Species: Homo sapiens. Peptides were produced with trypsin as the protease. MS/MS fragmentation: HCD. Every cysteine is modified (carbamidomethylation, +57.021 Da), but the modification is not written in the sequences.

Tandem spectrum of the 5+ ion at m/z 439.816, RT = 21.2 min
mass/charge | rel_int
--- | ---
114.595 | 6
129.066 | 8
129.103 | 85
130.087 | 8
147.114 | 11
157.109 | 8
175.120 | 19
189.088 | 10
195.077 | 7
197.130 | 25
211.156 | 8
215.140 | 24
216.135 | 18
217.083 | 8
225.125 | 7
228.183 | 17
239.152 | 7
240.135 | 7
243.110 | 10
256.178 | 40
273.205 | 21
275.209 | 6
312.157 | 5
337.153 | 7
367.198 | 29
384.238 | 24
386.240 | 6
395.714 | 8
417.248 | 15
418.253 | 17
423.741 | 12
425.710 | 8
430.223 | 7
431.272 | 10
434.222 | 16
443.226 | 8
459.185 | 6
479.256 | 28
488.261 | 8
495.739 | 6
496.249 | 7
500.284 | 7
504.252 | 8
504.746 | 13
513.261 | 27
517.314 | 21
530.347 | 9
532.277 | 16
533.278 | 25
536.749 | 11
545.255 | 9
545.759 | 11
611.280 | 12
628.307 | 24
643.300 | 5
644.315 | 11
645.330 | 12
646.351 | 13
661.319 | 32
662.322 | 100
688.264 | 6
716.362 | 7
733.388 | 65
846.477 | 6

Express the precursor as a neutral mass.
The m/z less the proton mass (1.00728), all multiplied by 5, is 2194.044 Da.

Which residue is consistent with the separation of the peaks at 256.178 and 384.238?
The match is glutamine (Q): gap 128.060, residue mass 128.059.

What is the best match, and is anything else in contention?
{"RVQEDKEM(+15.99)GMEISENQKK": "highly likely, 85%", "RVQEDKEMGM(+15.99)EISENQKK": "less likely, 10%"}
The doubt is over which residue is modified.

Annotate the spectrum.
147.114 (y1), 275.209 (y2), 517.314 (y4), 646.351 (y5), 733.388 (y6), 367.198 (y6(2+)), 846.477 (y7), 423.741 (y7(2+)), 488.261 (y8(2+)), 256.178 (b2), 384.238 (b3), 628.307 (b5), 443.226 (b7(2+)), 545.255 (b9(2+)), 129.103 (y1-H2O), 130.087 (y1-NH3), 386.240 (y3-NH3), 500.284 (y4-NH3), 716.362 (y6-NH3), 479.256 (y8-H2O(2+)), 239.152 (b2-NH3), 496.249 (b4-NH3), 611.280 (b5-NH3), 434.222 (b7-H2O(2+)), 536.749 (b9-NH3(2+)), 228.183 (a2), 459.185 (int SENQ), 545.759 (b9(2+) iso1)

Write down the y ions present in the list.
y1, y2, y4, y5, y6, y7 and y8.

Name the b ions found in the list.
b2, b3, b5, b7 and b9.